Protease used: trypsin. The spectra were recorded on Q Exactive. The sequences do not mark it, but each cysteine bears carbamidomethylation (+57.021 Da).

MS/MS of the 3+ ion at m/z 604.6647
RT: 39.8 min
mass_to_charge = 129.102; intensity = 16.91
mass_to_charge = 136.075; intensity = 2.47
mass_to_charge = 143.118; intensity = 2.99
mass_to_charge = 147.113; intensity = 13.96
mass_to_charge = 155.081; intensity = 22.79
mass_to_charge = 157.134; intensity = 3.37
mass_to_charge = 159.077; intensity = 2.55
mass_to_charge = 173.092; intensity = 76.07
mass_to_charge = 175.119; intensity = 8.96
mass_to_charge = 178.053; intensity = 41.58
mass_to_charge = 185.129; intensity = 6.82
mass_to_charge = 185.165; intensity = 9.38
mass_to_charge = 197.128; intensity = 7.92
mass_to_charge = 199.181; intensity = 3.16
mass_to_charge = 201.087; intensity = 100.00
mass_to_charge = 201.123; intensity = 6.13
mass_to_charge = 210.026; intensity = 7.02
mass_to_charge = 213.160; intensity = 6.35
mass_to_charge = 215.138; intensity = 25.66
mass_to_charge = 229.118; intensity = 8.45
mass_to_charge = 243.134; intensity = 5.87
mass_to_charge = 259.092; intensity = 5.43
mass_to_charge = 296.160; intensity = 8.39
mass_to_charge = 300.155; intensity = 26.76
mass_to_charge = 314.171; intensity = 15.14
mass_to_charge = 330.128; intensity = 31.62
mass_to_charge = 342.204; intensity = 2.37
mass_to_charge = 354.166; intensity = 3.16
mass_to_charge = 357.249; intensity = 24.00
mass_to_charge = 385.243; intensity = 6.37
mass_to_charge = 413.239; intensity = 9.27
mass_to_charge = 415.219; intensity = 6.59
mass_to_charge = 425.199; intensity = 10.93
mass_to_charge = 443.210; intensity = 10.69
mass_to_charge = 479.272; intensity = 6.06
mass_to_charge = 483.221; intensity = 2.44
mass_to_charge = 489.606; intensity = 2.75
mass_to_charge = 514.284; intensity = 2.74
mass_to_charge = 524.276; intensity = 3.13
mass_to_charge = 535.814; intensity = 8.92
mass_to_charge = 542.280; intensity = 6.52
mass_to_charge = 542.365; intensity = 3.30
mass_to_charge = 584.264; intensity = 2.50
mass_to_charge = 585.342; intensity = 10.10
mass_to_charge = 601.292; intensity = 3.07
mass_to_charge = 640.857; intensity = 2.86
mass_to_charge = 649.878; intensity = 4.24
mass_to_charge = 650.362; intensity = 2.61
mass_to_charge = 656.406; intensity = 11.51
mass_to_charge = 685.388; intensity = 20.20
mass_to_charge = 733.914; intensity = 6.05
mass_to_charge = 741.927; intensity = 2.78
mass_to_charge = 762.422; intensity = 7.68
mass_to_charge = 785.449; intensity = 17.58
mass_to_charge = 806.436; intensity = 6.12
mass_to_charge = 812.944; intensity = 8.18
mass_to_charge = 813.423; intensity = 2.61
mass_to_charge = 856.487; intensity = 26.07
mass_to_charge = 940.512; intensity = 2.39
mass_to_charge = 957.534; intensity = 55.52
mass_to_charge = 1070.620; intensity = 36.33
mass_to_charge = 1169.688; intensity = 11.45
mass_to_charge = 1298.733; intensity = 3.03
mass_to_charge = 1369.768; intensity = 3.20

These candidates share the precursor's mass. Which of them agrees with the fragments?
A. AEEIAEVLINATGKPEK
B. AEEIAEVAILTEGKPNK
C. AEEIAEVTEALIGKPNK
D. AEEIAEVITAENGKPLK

(D)
Number of matched b and y ions: 16 for A, 14 for B, 16 for C and 19 for D.

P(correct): 0.99
Fragment ions:
| m/z | ion |
|---|---|
| 201.087 | b2 |
| 173.092 | a2 |
| 957.534 | y9 |
| 1070.620 | y10 |
| 330.128 | b3 |
| 300.155 | internal-AEV |
| 856.487 | y8 |
| 215.138 | internal-IT |
| 357.249 | y3 |
| 685.388 | y13++ |
| 785.449 | y7 |
| 129.102 | y1-H2O |
| 314.171 | internal-EIA |
| 147.113 | y1 |
| 656.406 | y6 |
| 1169.688 | y11 |
| 425.199 | b4-H2O |
| 443.210 | b4 |
| 585.342 | y11++ |
| 185.165 | internal-VI-CO |
| 413.239 | internal-IAEV |
| 535.814 | y10++ |
| 229.118 | internal-EV |
| 296.160 | internal-EIA-H2O |
| 197.128 | internal-IT-H2O |
| 185.129 | internal-IA |
| 415.219 | a4 |
| 385.243 | internal-VITA |
| 213.160 | internal-VI |
| 201.123 | internal-EV-CO |
| 479.272 | y9++ |
| 243.134 | internal-EI |
| 259.092 | internal-EE |
| 157.134 | internal-IA-CO |
| 542.365 | y5 |
| 1369.768 | y13 |
| 1298.733 | y12 |
| 640.857 | y12-H2O++ |
| 741.927 | y14++ |
| 940.512 | y9-NH3 |
| 342.204 | internal-EVI |